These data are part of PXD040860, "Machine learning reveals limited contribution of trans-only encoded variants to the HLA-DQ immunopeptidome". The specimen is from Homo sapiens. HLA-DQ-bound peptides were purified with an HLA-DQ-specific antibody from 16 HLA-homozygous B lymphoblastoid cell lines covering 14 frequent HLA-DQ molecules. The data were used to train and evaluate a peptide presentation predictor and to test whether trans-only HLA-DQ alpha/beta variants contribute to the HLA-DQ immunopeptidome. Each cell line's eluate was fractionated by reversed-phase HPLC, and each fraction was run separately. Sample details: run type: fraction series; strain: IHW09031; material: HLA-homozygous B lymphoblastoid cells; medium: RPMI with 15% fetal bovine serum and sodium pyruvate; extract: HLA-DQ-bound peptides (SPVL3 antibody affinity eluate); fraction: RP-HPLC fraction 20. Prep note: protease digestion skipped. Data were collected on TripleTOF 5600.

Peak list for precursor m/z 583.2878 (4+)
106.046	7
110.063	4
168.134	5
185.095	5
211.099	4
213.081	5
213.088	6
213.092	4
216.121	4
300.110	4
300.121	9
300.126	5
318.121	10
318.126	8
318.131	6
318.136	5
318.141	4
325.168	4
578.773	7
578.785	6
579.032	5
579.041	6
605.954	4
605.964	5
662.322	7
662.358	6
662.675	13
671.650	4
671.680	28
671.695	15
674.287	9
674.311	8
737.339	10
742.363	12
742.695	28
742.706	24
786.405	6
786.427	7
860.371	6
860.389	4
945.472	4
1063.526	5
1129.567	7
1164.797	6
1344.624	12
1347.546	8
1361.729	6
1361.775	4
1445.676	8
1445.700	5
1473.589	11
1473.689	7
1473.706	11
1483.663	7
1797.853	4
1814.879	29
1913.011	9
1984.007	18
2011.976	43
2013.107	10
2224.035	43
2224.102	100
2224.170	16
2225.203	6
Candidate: WRDSEWIRSQEAGGRVVPDS
Reliability: probable, 90%
Cleavages seen: 9 of 19; From protein: CD151 antigen (CD151, P48509); Residues: 164-183; Measured neutral mass: 2329.122 Da
Identified fragments: 106.046 -> y1 | 300.121 -> y3-H2O | 318.131 -> y3 | 325.168 -> b2-H2O | 578.785 -> parent-H2O(4+) | 579.032 -> parent-NH3(4+) | 579.041 -> parent-H2O(4+) 13C | 671.680 -> b17(3+) | 674.287 -> b5 | 737.339 -> b11(2+) | 742.363 -> b19(3+) | 742.695 -> b19(3+) 13C | 742.706 -> b19(3+) 13C | 786.405 -> y8 | 860.371 -> b6 | 1063.526 -> y19-H2O(2+) | 1129.567 -> b8 | 1344.624 -> b10 | 1445.700 -> a11 | 1473.689 -> b11 | 1797.853 -> b15-NH3 | 1814.879 -> b15